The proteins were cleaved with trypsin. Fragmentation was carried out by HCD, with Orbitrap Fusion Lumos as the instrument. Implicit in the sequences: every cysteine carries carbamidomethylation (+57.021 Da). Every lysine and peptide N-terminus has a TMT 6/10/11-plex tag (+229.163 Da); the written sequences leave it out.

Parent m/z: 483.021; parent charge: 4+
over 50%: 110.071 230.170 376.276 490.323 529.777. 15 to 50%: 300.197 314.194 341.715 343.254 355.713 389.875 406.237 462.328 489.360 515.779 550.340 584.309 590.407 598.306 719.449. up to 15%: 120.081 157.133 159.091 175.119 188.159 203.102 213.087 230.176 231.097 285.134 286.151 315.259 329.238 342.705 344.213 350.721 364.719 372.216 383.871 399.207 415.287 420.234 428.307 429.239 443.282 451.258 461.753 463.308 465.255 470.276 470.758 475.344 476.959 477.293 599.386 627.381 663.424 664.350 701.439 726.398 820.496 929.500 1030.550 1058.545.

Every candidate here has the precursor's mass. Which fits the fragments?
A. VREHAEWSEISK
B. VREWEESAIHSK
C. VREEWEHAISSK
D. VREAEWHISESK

Pick C, VREEWEHAISSK. Number of matched b and y ions: 3 for A, 7 for B, 12 for C and 3 for D.

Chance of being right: 0.99
Peak annotations: 376.276: y1, 463.308: y2, 550.340: y3, 663.424: y4, 329.238: b1, 372.216: b4²⁺, 929.500: b5, 465.255: b5²⁺, 1058.545: b6, 529.777: b6²⁺, 598.306: b7²⁺, 399.207: b7³⁺, 726.398: b4-NH3, 1030.550: a6, 110.071: H immonium, 159.091: W immonium, 230.170: cleaved tag
Looks chimeric with: LFHTETLK, charge 3, m/z 482.96; its peaks: 489.360: y2, 490.323: b2, 590.407: y3, 627.381: b3, 719.449: y4, 820.496: y5